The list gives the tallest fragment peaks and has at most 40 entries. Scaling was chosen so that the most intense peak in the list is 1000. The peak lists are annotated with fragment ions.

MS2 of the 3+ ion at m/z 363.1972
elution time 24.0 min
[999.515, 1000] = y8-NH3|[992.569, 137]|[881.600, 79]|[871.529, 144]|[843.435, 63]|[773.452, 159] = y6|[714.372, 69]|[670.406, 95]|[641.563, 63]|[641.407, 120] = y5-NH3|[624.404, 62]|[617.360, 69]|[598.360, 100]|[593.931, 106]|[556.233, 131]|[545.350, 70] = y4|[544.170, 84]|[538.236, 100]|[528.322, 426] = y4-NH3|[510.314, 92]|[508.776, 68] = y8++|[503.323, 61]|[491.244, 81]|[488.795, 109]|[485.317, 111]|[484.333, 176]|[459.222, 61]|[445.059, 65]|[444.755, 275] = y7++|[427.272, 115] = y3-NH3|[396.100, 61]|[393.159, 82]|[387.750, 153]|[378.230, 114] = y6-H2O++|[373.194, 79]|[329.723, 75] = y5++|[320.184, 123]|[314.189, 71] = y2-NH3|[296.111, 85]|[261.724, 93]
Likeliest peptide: AQDDLTLRR
Confidence: 99%
Modifications: none
Chemical formula: C44H78N16O16
Calculated monoisotopic mass: 1086.5782 Da
Error: -7.7 ppm
Bonds covered: 5 of 8
Observed mass: 1086.570 Da

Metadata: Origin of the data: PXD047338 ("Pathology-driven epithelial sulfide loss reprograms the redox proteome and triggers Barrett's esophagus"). Sample organism: Homo sapiens. Experimental condition: material: esophageal biopsy. Digestion protease: trypsin. Run on timsTOF Pro 2.